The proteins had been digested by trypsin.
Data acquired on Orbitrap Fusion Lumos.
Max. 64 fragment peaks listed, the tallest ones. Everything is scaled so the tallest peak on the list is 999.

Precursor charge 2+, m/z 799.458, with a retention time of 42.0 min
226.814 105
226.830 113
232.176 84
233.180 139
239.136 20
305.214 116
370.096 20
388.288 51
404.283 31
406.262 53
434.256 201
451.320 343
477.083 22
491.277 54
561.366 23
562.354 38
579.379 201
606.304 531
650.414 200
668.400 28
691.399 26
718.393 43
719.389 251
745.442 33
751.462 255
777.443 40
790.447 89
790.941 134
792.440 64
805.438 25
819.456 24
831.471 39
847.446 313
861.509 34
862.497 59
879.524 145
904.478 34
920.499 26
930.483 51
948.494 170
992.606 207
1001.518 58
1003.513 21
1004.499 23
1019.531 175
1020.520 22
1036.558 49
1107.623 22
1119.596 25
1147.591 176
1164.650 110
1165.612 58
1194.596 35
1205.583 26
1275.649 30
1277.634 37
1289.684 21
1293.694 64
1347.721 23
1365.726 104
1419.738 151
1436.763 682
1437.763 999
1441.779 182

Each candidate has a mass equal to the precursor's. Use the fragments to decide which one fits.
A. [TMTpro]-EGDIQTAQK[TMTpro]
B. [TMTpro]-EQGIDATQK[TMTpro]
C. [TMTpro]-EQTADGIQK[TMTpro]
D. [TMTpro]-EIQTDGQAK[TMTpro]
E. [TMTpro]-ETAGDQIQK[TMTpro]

A - [TMTpro]-EGDIQTAQK[TMTpro].

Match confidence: almost certain
Peak labels: {"cleaved tag": 305.214, "a(1)": 406.262, "b(1)": 434.256, "y(1)": 451.320, "b(2)": 491.277, "y(2)-H2O": 561.366, "y(2)-NH3": 562.354, "y(2)": 579.379, "b(3)": 606.304, "y(3)": 650.414, "b(4)": 719.389, "y(4)": 751.462, "prec-H2O++": 790.447, "prec-NH3++": 790.941, "a(5)": 819.456, "b(5)": 847.446, "y(5)-H2O": 861.509, "y(5)-NH3": 862.497, "y(5)": 879.524, "a(6)": 920.499, "b(6)-H2O": 930.483, "b(6)": 948.494, "y(6)": 992.606, "b(7)-H2O": 1001.518, "b(7)": 1019.531, "y(7)": 1107.623, "a(8)": 1119.596, "b(8)": 1147.591, "y(8)": 1164.650}